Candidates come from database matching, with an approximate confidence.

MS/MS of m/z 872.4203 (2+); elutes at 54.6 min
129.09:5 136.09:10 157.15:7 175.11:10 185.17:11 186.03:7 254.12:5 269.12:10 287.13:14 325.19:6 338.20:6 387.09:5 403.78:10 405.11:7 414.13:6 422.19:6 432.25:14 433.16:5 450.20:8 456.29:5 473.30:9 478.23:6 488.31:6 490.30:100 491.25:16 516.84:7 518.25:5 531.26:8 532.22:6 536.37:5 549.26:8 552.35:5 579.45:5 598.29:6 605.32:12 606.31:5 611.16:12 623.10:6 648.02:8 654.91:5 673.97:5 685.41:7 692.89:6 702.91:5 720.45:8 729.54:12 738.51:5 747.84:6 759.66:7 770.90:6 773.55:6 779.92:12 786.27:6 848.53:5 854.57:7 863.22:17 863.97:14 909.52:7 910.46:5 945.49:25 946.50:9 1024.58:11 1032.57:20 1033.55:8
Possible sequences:
1) ANTYVYSPKDDPFAR - 0.99
Error: -0.2 ppm
Share of listed intensity explained: 60%
Bond coverage: 11 of 14
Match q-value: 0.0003
Fragment annotation:
129.09 5 unknown
136.09 10 imm. Y
157.15 7 y1-H2O
175.11 10 y1
185.17 11 unknown
186.03 7 unknown
254.12 5 unknown
269.12 10 b3-H2O
287.13 14 b3
325.19 6 unknown
338.20 6 unknown
387.09 5 unknown
403.78 10 unknown
405.11 7 unknown
414.13 6 unknown
422.19 6 a4
432.25 14 b4-H2O
433.16 5 unknown
450.20 8 b4
456.29 5 unknown
473.30 9 y4-NH3 or y8^2+
478.23 6 unknown
488.31 6 unknown
490.30 100 y4
491.25 16 y4 isotope
516.84 7 y9^2+
518.25 5 unknown
531.26 8 b5-H2O
532.22 6 unknown
536.37 5 unknown
549.26 8 b5
552.35 5 unknown
579.45 5 unknown
598.29 6 y10^2+
605.32 12 y5
606.31 5 y5 isotope
611.16 12 unknown
623.10 6 unknown
648.02 8 unknown
654.91 5 unknown
673.97 5 unknown
685.41 7 unknown
692.89 6 unknown
702.91 5 unknown
720.45 8 unknown
729.54 12 y12^2+
738.51 5 unknown
747.84 6 unknown
759.66 7 unknown
770.90 6 unknown
773.55 6 unknown
779.92 12 y13^2+
786.27 6 unknown
848.53 5 y7
854.57 7 unknown
863.22 17 precursor-H2O^2+
863.97 14 unknown
909.52 7 unknown
910.46 5 unknown
945.49 25 y8
946.50 9 y8 isotope
1024.58 11 b9
1032.57 20 y9
1033.55 8 y9 isotope

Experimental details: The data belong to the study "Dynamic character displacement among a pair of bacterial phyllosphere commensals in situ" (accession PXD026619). The study's record names Rhizobium sp. Leaf68 and Sphingomonas sp. Leaf257. Peptides were generated by digestion with trypsin. Run on Orbitrap Fusion, fragmented with HCD. Fragment masses are of low resolution, good to about 0.5 m/z.